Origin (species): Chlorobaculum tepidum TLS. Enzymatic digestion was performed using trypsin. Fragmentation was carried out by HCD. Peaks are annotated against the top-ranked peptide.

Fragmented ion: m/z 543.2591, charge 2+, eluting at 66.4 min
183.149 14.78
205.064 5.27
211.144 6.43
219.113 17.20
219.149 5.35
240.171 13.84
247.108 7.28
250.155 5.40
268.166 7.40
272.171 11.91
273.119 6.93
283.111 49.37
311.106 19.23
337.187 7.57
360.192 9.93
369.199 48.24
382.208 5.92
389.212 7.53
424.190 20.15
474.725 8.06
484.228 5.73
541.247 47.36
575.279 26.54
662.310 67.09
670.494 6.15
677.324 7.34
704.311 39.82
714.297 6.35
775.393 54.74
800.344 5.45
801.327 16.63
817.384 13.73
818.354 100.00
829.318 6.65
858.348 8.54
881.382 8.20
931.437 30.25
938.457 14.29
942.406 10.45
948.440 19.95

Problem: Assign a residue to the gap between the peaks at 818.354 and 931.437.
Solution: Gap of 113.083 observed, consistent with residue mass 113.084 for leucine or isoleucine (L/I).

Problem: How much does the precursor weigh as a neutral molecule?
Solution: The value is 1084.504 Da, the product of (m/z − 1.00728) and 2.

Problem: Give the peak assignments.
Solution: {"y7": 818.354, "y3": 369.199, "y5": 541.247, "y6": 704.311, "y8": 931.437, "y7-NH3": 801.327, "int. PI-CO": 183.149, "a3": 240.171, "b3": 268.166, "int. PI": 211.144, "b4": 382.208, "y4": 484.228, "y7-H2O": 800.344, "b3-H2O": 250.155}

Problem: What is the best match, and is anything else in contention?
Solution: GPINYGDGHR (99%)